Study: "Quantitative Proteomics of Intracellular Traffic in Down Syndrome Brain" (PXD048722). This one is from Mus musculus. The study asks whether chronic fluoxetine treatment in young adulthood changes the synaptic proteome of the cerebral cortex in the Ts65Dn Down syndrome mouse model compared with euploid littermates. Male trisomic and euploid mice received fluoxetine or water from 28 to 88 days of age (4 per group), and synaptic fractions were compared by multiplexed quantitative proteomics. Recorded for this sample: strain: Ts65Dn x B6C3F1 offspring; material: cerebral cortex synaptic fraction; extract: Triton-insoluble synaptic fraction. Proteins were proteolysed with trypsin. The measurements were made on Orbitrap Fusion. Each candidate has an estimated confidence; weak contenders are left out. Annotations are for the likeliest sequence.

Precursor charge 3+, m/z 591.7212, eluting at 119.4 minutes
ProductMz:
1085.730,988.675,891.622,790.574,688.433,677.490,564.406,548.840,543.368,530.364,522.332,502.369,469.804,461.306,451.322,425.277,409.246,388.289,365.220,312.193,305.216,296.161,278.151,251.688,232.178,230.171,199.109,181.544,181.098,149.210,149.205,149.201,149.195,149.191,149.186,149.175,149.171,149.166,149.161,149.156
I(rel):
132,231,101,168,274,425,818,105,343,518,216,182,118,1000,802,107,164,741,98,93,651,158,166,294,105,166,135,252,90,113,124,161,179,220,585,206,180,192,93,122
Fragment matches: 278.15 (internal-PPT-H2O); 296.16 (internal-PPT); 305.22 (whole tag); 312.19 (internal-PTL); 409.25 (internal-PPTL); 425.28 (internal-PTLI); 451.32 (y1); 522.33 (internal-PPTLI); 543.37 (y7(2+)); 548.84 (b8(2+)); 564.41 (y2); 677.49 (y3); 688.43 (b4); 790.57 (y4); 891.62 (y5); 988.68 (y6); 1085.73 (y7)
Putative peptide: ASPK(+304.21)PPTLIIK(+304.21)
Confidence: 0.99
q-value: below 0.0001; From protein: Disks large-associated protein 3 (Dlgap3, Q6PFD5); Residues: 602-612; Protein's organism: Mus musculus